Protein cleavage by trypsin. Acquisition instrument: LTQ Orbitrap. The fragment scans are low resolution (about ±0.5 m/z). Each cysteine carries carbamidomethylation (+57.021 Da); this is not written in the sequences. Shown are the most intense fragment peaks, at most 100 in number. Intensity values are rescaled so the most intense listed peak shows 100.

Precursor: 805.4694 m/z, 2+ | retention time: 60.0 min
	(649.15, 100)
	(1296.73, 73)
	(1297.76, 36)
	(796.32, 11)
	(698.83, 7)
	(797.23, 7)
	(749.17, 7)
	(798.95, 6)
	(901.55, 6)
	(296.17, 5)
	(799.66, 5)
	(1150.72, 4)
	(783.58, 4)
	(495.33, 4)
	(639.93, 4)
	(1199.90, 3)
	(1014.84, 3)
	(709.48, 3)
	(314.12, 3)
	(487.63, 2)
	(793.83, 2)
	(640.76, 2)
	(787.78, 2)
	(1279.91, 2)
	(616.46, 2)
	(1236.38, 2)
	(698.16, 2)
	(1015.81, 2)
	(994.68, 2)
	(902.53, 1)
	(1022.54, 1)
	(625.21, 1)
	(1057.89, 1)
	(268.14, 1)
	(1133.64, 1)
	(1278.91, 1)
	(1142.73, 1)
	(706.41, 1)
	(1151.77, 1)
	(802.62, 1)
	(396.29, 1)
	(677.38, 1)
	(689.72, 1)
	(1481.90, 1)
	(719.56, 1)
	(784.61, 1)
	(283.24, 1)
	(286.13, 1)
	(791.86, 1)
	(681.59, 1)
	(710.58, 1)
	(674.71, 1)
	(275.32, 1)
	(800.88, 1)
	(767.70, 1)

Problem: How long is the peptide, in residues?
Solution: The peptide has 14 residues.

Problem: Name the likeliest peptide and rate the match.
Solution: (ac)-ATVPGQLVWEIVKK - 0.99

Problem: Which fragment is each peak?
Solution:
* 296.17 = b3-H2O
* 314.12 = b3
* 487.63 = y4
* 639.93 = y11-H2O++
* 649.15 = y11++
* 698.83 = y12++
* 709.48 = b7
* 710.58 = b7 iso1
* 749.17 = y13++
* 796.32 = parent-H2O++
* 901.55 = y7
* 902.53 = y7 iso1
* 1014.84 = y8
* 1015.81 = y8 iso1
* 1199.90 = y10
* 1296.73 = y11
* 1297.76 = y11 iso1

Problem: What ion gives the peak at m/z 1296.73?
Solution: m/z 1296.73 is assigned as y11, that is, the last 11 residues (PGQLVWEIVKK), charge 1+.

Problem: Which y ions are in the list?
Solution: y4, y7, y8, y10, y11, y12 and y13.

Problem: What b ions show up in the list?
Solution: b3 and b7.

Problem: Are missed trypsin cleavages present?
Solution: After K13; 1 in total.